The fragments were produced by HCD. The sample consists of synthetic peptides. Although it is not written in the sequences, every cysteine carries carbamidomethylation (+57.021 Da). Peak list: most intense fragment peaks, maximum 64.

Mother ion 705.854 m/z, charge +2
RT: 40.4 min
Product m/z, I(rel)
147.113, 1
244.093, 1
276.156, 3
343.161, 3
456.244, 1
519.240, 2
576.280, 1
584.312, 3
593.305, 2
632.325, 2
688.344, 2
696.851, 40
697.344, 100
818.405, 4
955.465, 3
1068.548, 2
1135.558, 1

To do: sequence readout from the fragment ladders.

Converting the precursor at m/z 705.854 (2+) to neutral mass gives 1409.693 Da.

y-ion series, C-terminus onward, starting at 19.018 (water plus a proton):
y1 147.113: +128.095 = K
y2 276.156: +129.043 = E
y4 519.240: +243.084 = a gap that may be D + Q, or E + N, or G + W (this step gives no order)
y5 632.325: +113.085 = L/I
y6 818.405: +186.080 = W
y7 955.465: +137.060 = H
y8 1068.548: +113.083 = L/I
MH+ minus the last y ion: 342.15 = a gap that this step does not resolve

Here is the b series, read from the N-terminus and starting from a proton (1.007):
b2 244.093: +243.086 = a gap that may be D + Q, or E + N, or G + W (this step gives no order)
b3 343.161: +99.068 = V
b4 456.244: +113.083 = L/I
b5 593.305: +137.061 = H
b? 1135.558: +542.253 = a gap that this step does not resolve
Gap between the last b ion and the whole peptide (MH+, less water): 257.13 = a gap that may be A + W, or E + K, or R + T (this step gives no order)

From these steps alone: <243.086>VLHWL<243.084>EK. Each L may be isoleucine.

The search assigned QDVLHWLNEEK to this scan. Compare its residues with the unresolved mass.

QD weighs 243.086, for the gap of 243.086.
NE weighs 243.086, for the gap of 243.084.
Calculated mass 1409.694 Da; observed 1409.693 Da.

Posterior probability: 99%
Annotated peaks:
parent-NH3++ 697.344
parent-H2O++ 696.851
y6+ 818.405
y7+ 955.465
y9++ 584.312
y2+ 276.156
b3+ 343.161
b5+ 593.305
y5+ 632.325
y8+ 1068.548
y4+ 519.240
b2+ 244.093
y1+ 147.113
b9+ 1135.558
b4+ 456.244
b5-NH3+ 576.280